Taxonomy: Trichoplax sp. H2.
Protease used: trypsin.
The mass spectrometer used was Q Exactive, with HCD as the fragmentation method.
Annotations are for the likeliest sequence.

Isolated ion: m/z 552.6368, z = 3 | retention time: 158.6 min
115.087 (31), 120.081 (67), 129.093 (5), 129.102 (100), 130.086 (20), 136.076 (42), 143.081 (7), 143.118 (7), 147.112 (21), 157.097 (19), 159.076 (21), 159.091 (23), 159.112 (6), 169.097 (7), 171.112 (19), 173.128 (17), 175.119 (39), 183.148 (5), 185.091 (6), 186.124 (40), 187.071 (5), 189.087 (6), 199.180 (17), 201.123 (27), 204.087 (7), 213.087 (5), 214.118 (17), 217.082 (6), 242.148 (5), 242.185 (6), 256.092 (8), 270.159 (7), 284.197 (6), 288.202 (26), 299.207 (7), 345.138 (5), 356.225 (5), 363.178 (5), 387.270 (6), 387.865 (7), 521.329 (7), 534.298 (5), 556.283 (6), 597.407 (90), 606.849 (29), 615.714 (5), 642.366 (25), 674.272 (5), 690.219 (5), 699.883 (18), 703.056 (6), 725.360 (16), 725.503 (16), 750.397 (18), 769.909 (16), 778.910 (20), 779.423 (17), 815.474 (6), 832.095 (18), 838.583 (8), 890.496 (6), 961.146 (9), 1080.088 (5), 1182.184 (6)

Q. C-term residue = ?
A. Arginine, written R.

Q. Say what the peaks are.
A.
- 129.10: a2
- 157.10: b2
- 175.12: y1
- 299.21: y5²⁺
- 345.14: internal-GTDA
- 387.27: y3
- 597.41: y5
- 606.85: y11²⁺
- 642.37: y12²⁺
- 699.88: y13²⁺
- 725.50: y6
- 750.40: y14²⁺
- 769.91: y15-H2O²⁺
- 778.91: y15²⁺
- 838.58: y7

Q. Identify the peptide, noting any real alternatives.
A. VGTDAGDSDLKPIIVR
Probability: 99%

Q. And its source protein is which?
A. Signal recognition particle subunit SRP72 (TRIADDRAFT_58632, B3S385, Trichoplax adhaerens), residues 481 to 496.

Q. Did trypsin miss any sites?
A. None were missed.

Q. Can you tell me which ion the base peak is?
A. The m/z 129.102 peak is a2, meaning the first 2 residues (VG), charge 1+, minus CO.

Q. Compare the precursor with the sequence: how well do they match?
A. The expected m/z is 552.6369, making the error -0.3 ppm.